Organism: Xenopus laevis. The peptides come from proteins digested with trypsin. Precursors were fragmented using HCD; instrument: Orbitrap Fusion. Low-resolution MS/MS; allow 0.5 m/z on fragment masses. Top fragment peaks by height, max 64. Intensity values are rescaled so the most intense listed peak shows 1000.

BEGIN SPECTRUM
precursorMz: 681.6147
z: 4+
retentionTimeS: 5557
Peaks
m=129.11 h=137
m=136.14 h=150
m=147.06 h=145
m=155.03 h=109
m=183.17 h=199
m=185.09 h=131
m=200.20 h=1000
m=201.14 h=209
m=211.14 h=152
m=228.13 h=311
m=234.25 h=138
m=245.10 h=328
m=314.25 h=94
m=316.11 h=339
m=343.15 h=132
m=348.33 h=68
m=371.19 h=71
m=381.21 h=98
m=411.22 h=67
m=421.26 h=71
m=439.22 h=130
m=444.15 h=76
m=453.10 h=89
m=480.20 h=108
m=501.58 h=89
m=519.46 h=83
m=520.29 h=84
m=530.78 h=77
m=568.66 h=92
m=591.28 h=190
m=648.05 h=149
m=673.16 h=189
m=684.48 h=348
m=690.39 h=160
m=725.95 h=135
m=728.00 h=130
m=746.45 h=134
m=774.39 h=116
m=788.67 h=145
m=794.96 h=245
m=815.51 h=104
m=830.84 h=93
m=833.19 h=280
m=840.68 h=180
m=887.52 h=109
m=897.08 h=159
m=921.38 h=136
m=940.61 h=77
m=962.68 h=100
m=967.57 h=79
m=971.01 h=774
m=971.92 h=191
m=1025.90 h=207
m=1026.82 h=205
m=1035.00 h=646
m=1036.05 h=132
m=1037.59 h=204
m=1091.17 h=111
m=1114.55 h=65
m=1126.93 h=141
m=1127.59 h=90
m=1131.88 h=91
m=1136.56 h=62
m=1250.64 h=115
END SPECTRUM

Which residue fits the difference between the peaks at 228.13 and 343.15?
The residue mass of aspartate (D) is 115.03, which matches the gap of 115.02.

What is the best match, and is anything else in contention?
NLDEAIQFINDREKPLALYVFSK (99%)

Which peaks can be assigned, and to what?
a2 (200.20), y16++ (971.01), y17++ (1035.00), b2 (228.13), y9 (1037.59), y14++ (840.68), y17+++ (690.39), y15++ (897.08), b2-NH3 (211.14), immonium Y (136.14), y11++ (648.05), y1 (147.06), y19++ (1126.93), y2 (234.25), y1-H2O (129.11), y12++ (725.95), b3 (343.15), y18+++ (728.00), y18++ (1091.17), y4 (480.20), y3 (381.21), y9++ (519.46), y8 (940.61), a4 (444.15)

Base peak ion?
At m/z 200.20: a2, corresponding to the first 2 residues (NL), charge 1+, minus CO.

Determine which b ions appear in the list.
b2 and b3.